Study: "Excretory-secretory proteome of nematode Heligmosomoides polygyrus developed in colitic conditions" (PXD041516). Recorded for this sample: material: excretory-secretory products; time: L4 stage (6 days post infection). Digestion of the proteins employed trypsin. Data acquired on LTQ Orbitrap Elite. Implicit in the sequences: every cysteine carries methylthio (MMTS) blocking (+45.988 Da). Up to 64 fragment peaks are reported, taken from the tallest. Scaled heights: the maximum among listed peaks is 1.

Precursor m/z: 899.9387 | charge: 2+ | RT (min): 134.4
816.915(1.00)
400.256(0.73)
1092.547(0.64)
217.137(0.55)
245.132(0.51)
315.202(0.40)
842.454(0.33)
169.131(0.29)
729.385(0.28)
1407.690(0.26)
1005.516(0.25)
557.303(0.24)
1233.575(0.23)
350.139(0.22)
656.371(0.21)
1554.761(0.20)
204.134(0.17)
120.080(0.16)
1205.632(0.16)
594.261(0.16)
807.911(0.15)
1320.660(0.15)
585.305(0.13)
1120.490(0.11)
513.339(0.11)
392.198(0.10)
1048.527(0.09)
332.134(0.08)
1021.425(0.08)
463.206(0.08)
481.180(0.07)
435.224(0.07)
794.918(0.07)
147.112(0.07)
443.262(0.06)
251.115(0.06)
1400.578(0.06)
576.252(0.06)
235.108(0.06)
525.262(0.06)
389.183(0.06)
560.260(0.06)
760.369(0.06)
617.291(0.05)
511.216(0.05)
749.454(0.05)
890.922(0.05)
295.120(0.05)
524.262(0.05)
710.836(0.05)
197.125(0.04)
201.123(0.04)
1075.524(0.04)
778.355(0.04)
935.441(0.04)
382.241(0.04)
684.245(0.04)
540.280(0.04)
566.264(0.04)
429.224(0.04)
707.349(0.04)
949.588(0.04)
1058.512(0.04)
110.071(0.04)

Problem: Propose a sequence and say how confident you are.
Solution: LMFSDISYWVNQPAK
Certainty: probable, 90%
Other candidates: -

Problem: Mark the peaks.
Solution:
147.112,y_1+ +K
315.202,y_3+ +PA
443.262,y_4+ +Q
557.303,y_5+ +N
656.371,y_6+ +V
842.454,y_7+ +W
1005.516,y_8+ +Y
1092.547,y_9+ +S
1205.632,y_10+ +I
1320.660,y_11+ +D
1407.690,y_12+ +S
1554.761,y_13+ +F
245.132,b_2+ +LM
392.198,b_3+ +F
594.261,b_5+ +SD
707.349,b_6+ +I
201.123,y_2-NH3+
540.280,y_5-NH3+
1075.524,y_9-NH3+
576.252,b_5-H2O+
217.137,a_2+
566.264,a_5+
235.108,internal FS
120.080,imm. F

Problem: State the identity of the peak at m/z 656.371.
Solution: What appears at m/z 656.371 is y_6+, namely the last 6 residues (VNQPAK), charge 1+.

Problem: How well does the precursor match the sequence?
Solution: Computed m/z 899.9453, giving -7.3 ppm error.